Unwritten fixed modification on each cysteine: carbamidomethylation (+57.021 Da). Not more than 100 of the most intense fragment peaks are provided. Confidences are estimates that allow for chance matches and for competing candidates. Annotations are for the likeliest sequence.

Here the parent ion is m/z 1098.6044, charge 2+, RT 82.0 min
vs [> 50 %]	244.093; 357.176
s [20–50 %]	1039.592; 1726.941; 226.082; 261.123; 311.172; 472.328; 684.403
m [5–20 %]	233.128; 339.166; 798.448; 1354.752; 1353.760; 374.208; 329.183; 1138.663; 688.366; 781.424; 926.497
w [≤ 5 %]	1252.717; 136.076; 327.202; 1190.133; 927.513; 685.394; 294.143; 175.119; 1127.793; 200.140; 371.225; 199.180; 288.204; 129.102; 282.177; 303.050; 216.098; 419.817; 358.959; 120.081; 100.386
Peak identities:
m/z 136.076: imm. Y
m/z 175.119: y1
m/z 216.098: a2
m/z 226.082: b2-H2O
m/z 233.128: int PY-CO
m/z 244.093: b2
m/z 261.123: int PY
m/z 288.204: y2
m/z 327.202: int NVL
m/z 329.183: a3
m/z 339.166: b3-H2O
m/z 357.176: b3
m/z 374.208: int IPY
m/z 472.328: y4
m/z 684.403: y6
m/z 688.366: int PYITNV
m/z 781.424: y7-NH3
m/z 798.448: y7
m/z 926.497: y8
m/z 1039.592: y9
m/z 1138.663: y10
m/z 1252.717: y11
m/z 1353.760: y12
m/z 1726.941: y15
Sequences that fit:
1. ENIIPYITNVLQNPDLALR, 99%
Modified residues: none
Formula: C99H162N26O30
Backbone bonds with an ion: 13 of 18
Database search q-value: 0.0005
Peptide ends: one end was not made by the enzyme
Residues whose order the peaks leave open: E1-N2, P5-I7, P14-D15, L16-A17

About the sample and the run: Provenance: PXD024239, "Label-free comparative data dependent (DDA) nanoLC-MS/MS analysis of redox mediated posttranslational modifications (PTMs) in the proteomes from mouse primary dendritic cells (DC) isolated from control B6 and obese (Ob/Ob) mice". Organism: Mus musculus. The study asks whether obesity and type 2 diabetes-like metabolic conditions increase glycation, glycoxidation and carbonylation of proteins in antigen presenting cells. Dendritic cells were isolated from leptin-deficient Ob/Ob mice and age-matched C57BL/6 controls in biological triplicates, and label-free bottom-up proteomics mapped redox-mediated post-translational modifications. Protease for the digest: trypsin. Acquisition instrument: Q Exactive HF.